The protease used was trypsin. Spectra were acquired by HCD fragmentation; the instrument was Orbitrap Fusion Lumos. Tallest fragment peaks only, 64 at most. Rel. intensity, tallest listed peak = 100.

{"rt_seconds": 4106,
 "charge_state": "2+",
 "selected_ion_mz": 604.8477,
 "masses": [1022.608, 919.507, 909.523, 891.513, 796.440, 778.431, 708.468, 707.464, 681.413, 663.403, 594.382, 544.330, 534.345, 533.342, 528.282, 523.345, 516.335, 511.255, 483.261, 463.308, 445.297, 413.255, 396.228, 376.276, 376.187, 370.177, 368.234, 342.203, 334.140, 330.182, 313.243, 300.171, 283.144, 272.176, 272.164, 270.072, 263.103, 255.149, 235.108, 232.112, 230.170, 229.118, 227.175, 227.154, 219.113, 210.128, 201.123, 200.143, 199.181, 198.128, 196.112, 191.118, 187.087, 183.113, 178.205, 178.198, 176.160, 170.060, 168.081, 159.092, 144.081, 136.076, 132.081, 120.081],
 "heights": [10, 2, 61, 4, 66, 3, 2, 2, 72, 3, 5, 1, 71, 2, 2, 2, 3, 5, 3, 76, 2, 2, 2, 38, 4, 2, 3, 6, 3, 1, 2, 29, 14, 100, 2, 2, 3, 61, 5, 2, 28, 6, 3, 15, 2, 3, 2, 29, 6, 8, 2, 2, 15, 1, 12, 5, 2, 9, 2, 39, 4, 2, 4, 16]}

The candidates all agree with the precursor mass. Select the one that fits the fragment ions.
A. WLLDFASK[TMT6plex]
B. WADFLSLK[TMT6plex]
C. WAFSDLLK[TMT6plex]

A, sequence WLLDFASK[TMT6plex].

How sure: firm
Peaks accounted for: 120.081 (immonium F), 159.092 (immonium W), 191.118 (int(FA-CO)), 199.181 (int(LL-CO)), 201.123 (int(LD-CO)), 219.113 (int(FA)), 227.175 (int(LL)), 229.118 (int(LD)), 230.170 (tag ion), 235.108 (int(DF-CO)), 263.103 (int(DF)), 272.176 (a2), 300.171 (b2), 334.140 (int(DFA)), 342.203 (int(LLD)), 376.187 (int(LDF)), 376.276 (y1), 413.255 (b3), 445.297 (y2-H2O), 463.308 (y2), 516.335 (y3-H2O), 528.282 (b4), 534.345 (y3), 663.403 (y4-H2O), 681.413 (y4), 778.431 (y5-H2O), 796.440 (y5), 891.513 (y6-H2O), 909.523 (y6), 1022.608 (y7)